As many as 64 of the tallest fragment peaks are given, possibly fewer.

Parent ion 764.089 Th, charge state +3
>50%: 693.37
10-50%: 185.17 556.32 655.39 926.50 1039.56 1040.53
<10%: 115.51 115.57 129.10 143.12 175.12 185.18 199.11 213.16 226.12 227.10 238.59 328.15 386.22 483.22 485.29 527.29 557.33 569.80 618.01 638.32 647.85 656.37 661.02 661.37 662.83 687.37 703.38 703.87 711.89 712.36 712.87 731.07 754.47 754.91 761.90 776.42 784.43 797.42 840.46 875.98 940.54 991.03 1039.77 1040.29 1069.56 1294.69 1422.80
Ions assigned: 175.12 -> y1+, 185.17 -> a2+, 199.11 -> int. PE-CO, 213.16 -> b2+, 226.12 -> int. PQ, 227.10 -> int. PE, 328.15 -> int. PET, 386.22 -> y4+, 485.29 -> y5+, 527.29 -> int. PETAK, 556.32 -> y6+, 647.85 -> y13++, 655.39 -> y7+, 661.02 -> y19+++, 693.37 -> y20+++, 703.38 -> y14-NH3++, 711.89 -> y14++, 731.07 -> y21+++, 754.47 -> y8+, 776.42 -> y15++, 840.46 -> y16++, 875.98 -> y17++, 926.50 -> y18++, 940.54 -> y10+, 991.03 -> y19++, 1039.56 -> y20++, 1069.56 -> y11+, 1294.69 -> y13+, 1422.80 -> y14+
Peptide: VLPETAKEKPQEGEVVAVGPGR - 99%
Molecular formula: C100H168N28O33; Calculated monoisotopic mass: 2289.2329 Da; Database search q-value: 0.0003; Peptide ends: one end was not made by the enzyme; Order not shown by the fragments: P10-Q11, G13-E14, G19-G21

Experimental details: Sample origin: Desulfofundulus sp. TPOSR. Experimental condition: strain: TPOSR (DSM 110707); genome: GCF_011393055.1; material: cells; treatment: lactate (20 mM) as electron donor; time: mid-exponential phase. The protein sample was treated with trypsin for digestion. Instrument = Orbitrap Exploris 480; fragmentation = HCD.